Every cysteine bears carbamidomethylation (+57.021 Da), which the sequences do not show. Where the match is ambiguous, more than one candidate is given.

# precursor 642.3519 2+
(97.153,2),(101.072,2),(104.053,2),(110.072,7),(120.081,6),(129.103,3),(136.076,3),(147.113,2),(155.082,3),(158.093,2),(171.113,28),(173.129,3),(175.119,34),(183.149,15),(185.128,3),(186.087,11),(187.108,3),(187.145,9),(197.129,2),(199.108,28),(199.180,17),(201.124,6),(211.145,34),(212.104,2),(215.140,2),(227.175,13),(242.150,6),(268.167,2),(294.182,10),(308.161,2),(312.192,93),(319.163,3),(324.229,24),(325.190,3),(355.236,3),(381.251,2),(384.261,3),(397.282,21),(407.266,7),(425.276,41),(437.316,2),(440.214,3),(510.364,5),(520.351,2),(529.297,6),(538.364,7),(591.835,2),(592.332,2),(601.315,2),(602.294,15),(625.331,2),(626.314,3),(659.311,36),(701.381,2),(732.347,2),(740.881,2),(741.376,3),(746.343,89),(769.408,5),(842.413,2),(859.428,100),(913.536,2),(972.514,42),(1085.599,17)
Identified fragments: y1 at 175.119; y5 at 602.294; y6 at 659.311; y7 at 746.343; y8 at 859.428; y9 at 972.514; y10 at 1085.599; y11²⁺ at 591.835; b2 at 199.108; b3 at 312.192; b4 at 425.276; b5 at 538.364; y1-NH3 at 158.093; b3-H2O at 294.182; b4-H2O at 407.266; b5-H2O at 520.351; a2 at 171.113; a4 at 397.282; a5 at 510.364; internal-GP at 155.082; internal-IS-CO at 173.129; internal-PL-CO at 183.149; internal-LI-CO at 199.180; internal-IS at 201.124; internal-PL at 211.145; internal-LI at 227.175; internal-PLI at 324.229; internal-PLII at 437.316; imm Q at 101.072; y11²⁺+i at 592.332
Likeliest peptide: TPLIISGPSQDR
Posterior probability: 99%
Modifications: none
Theoretical neutral mass: 1282.6881 Da
Bond coverage: 8 of 11
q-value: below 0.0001
Protein match: Protein translocase subunit SecA (secA, A1B592)
Position in protein: 223-234
Observed mass: 1282.689 Da
Residues whose order the peaks leave open: P8-D11

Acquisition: Organism: Paracoccus denitrificans PD1222. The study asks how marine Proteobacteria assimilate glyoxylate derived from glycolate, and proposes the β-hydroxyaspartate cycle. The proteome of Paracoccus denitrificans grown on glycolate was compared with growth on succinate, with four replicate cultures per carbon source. Sample conditions: strain: PD1222; material: cells; time: mid-exponential phase; extract: SDS lysate, tryptic peptides (SP3). Digest: trypsin. MS used: Q Exactive.